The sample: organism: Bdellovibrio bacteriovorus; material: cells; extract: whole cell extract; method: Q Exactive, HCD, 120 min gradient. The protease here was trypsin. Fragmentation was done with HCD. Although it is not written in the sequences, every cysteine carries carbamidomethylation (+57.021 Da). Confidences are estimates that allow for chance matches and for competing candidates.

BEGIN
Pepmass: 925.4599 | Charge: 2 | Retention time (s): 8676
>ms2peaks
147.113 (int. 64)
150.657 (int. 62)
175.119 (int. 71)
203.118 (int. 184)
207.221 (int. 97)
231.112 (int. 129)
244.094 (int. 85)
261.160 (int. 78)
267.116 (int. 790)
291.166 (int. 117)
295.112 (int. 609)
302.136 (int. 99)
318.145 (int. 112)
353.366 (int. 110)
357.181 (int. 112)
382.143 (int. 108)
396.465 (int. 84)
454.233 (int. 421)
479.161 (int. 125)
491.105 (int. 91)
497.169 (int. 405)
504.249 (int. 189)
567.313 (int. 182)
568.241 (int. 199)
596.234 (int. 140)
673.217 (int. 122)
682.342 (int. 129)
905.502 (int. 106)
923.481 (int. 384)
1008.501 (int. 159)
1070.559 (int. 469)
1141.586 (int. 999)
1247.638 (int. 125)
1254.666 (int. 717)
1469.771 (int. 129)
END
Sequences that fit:
#1 M[+15.9949]FSDVIAFIQDLYGSK: 99%
Elemental formula: C85H128N18O26S
Precursor mass error: +4.6 ppm
Bond coverage: 12 of 15
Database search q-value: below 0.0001
Protein: GDP-perosamine synthase (Bd1679, Q6MMF4)
Species: Bdellovibrio bacteriovorus
Order not shown by the fragments: M1-F2, I9-Q10, G14-S15
Annotated peaks: {"y1+": 147.113, "b2-CH4SO+": 231.112, "int QD": 244.094, "int FI": 261.160, "a2+": 267.116, "y3+": 291.166, "b2+": 295.112, "int SDV": 302.136, "b3-CH4SO+": 318.145, "b3+": 382.143, "y4+": 454.233, "b4-H2O+": 479.161, "b4+": 497.169, "y5+": 567.313, "a5+": 568.241, "b5+": 596.234, "y6+": 682.342, "y8+": 923.481, "y9+": 1070.559, "y10+": 1141.586, "y11+": 1254.666}